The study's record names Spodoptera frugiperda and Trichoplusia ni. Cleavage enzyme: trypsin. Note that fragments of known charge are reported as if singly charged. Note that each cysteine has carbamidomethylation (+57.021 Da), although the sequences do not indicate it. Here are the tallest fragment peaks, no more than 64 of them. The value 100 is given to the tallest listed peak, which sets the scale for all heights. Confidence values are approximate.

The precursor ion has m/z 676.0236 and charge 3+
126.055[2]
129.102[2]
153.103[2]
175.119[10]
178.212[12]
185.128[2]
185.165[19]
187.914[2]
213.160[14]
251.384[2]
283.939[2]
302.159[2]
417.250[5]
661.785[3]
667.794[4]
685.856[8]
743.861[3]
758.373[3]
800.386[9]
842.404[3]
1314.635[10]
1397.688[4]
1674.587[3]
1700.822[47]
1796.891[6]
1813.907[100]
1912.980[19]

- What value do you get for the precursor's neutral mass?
  Taking the proton mass 1.00728 off the m/z and then multiplying by 3 gives 2025.049 Da.

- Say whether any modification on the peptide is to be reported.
  No, none to report.

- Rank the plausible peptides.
  1) IVITNDQNRLTPEDIER (99%)

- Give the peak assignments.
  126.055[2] unknown
129.102[2] unknown
153.103[2] unknown
175.119[10] y1+
178.212[12] unknown
185.128[2] unknown
185.165[19] a2+
187.914[2] unknown
213.160[14] b2+
251.384[2] unknown
283.939[2] unknown
302.159[2] unknown
417.250[5] y3+
661.785[3] unknown
667.794[4] unknown
685.856[8] y11++
743.861[3] unknown
758.373[3] y6+
800.386[9] y13++
842.404[3] unknown
1314.635[10] unknown
1397.688[4] unknown
1674.587[3] unknown
1700.822[47] y14+
1796.891[6] y15-NH3+
1813.907[100] y15+
1912.980[19] y16+